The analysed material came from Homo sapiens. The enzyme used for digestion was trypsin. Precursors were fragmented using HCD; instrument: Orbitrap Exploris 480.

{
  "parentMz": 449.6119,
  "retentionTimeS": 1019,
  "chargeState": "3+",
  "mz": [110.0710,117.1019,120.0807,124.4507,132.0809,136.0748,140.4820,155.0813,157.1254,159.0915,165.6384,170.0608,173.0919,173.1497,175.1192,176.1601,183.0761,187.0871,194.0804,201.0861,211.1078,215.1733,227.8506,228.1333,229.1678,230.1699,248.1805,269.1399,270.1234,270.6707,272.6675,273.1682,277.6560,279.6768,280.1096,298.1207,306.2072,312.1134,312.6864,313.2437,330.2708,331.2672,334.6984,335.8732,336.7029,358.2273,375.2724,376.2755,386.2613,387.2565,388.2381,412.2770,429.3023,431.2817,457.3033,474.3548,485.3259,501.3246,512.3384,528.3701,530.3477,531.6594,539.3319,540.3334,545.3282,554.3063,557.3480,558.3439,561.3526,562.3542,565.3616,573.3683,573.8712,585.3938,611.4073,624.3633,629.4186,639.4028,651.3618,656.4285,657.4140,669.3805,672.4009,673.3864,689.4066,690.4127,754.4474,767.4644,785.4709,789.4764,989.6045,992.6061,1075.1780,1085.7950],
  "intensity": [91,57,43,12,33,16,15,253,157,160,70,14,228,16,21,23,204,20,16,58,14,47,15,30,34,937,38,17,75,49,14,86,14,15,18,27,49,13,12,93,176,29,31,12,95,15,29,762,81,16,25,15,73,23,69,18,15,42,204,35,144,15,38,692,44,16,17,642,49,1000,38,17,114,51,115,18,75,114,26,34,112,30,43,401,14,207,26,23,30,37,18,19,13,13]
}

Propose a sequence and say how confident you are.
EAK(tmt)VQWK(tmt)
Probability: 98%
Lower-ranked matches: none

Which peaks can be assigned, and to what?
y1 = 376.28; y2 = 562.35; y3 = 690.41; y4 = 789.48; y5++ = 573.87; b2 = 201.09; b3 = 558.34; b3++ = 279.68; b4 = 657.41; b5 = 785.47; y2-NH3 = 545.33; y2-NH3++ = 273.17; y3-H2O = 672.40; y3-NH3 = 673.39; y5-NH3++ = 565.36; b2-H2O = 183.08; b3-H2O = 540.33; b3-H2O++ = 270.67; b4-H2O = 639.40; b5-H2O = 767.46; a2 = 173.09; a3 = 530.35; a4 = 629.42; VQ internal = 228.13; AK(tmt) internal = 429.30; AK(tmt)V internal = 528.37; K(tmt)VQ internal = 585.39; AK(tmt)VQ internal = 656.43; imm(W) = 159.09; cleaved tag = 230.17

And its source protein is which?
Immunoglobulin kappa constant (IGKC, P01834), residues 36 to 42; number of other genes with the same peptide: 1.

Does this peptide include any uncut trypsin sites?
The enzyme failed to cut after K3, giving a count of 1.